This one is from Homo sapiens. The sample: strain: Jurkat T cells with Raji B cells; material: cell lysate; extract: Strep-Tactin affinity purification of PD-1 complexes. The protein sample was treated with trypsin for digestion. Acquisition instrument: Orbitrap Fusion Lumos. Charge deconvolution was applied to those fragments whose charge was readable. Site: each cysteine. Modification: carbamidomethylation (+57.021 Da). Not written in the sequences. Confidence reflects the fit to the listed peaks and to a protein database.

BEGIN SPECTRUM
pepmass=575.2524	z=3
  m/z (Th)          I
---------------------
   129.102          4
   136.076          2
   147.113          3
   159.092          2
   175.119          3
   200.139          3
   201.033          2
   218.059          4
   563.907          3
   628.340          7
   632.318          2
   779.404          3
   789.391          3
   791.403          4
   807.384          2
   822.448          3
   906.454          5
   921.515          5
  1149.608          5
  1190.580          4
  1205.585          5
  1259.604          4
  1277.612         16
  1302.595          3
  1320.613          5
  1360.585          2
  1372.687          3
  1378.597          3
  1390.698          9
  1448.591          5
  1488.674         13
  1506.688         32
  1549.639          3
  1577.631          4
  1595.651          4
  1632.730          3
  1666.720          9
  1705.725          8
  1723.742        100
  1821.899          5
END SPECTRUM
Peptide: GCWDSIHVVEVQEK with a calcium ion in place of two protons (+37.947 Da) (unlocalised), probability 0.40
Annotation: parent at 1723.74, y12 at 1506.69, y12-H2O at 1488.67, y13 at 1666.72, y11 at 1320.61, b12 at 1448.59, b2 at 218.06, b13 at 1577.63, y1-H2O at 129.10, a13 at 1549.64, y11-H2O at 1302.60, y1 at 147.11, y5 at 632.32, Imm-W at 159.09